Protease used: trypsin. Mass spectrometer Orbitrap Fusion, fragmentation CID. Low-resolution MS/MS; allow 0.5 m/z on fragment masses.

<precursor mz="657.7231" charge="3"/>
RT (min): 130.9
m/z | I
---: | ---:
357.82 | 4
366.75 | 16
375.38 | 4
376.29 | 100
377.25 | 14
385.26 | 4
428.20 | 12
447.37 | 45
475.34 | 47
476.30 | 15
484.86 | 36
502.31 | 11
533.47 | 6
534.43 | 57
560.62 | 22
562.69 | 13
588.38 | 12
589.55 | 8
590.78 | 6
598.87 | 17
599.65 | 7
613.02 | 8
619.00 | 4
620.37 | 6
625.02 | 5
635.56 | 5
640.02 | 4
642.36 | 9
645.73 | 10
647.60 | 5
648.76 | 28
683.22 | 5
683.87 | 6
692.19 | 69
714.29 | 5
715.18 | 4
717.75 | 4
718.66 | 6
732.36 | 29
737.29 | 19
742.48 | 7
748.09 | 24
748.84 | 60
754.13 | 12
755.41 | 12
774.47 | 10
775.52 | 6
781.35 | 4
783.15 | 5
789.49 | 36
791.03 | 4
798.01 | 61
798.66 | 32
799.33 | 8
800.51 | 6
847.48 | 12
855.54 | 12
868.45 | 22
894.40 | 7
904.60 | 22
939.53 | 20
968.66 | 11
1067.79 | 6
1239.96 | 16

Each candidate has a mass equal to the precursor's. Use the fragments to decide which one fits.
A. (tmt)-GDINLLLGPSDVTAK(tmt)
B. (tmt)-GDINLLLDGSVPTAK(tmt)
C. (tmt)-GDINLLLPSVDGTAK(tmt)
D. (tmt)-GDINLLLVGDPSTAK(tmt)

The answer is D.

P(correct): 99%
Peak annotations:
376.29 y1+
534.43 b8++
447.37 y2+
789.49 b14-H2O++
484.86 b7++
798.66 b14++
732.36 y5+
904.60 y7+
366.75 y5++
1239.96 b10+
377.25 y1+ iso1
754.13 b13-H2O++
855.54 b6+
847.48 y6+
968.66 b7+
502.31 y8++
742.48 b5+
620.37 b10++
1067.79 b8+
635.56 y4+